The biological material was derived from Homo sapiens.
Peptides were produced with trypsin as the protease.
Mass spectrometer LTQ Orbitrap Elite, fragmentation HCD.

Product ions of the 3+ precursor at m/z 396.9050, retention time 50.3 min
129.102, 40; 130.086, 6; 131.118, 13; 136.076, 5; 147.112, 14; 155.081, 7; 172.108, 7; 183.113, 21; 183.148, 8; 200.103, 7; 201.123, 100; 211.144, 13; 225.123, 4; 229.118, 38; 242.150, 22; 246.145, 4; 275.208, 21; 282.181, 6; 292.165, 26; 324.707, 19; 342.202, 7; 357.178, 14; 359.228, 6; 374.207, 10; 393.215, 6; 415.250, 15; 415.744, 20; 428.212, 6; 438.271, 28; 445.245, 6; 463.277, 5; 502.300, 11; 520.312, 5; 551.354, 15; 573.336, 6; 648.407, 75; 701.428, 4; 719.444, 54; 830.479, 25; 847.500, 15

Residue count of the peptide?
Residue count: 10.

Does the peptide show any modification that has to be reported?
No.

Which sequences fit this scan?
{"LDLQAPLYKK": 0.99}

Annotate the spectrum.
147.112 -> y1 +K, 275.208 -> y2 +K, 438.271 -> y3 +Y, 551.354 -> y4 +L, 648.407 -> y5 +P, 324.707 -> y5(2+), 719.444 -> y6 +A, 847.500 -> y7 +Q, 229.118 -> b2 +LD, 342.202 -> b3 +L, 129.102 -> y1-18, 130.086 -> y1-17, 830.479 -> y7-17, 415.744 -> y7-17(2+), 201.123 -> a2, 172.108 -> int. QA-28, 183.148 -> int. PL-28, 200.103 -> int. QA, 211.144 -> int. PL, 242.150 -> int. LQ, 282.181 -> int. APL, 292.165 -> int. YK, 357.178 -> int. DLQ, 374.207 -> int. PLY, 428.212 -> int. DLQA, 445.245 -> int. APLY, 502.300 -> int. PLYK, 136.076 -> Imm-Y

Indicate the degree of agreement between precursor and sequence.
We calculate m/z 396.9044, so the error is +1.5 ppm.

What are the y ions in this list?
y1, y2, y3, y4, y5, y6 and y7.

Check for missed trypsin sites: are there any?
1 found, after K9.

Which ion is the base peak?
m/z 201.123 = a2; the first 2 residues (LD), charge 1+, minus CO.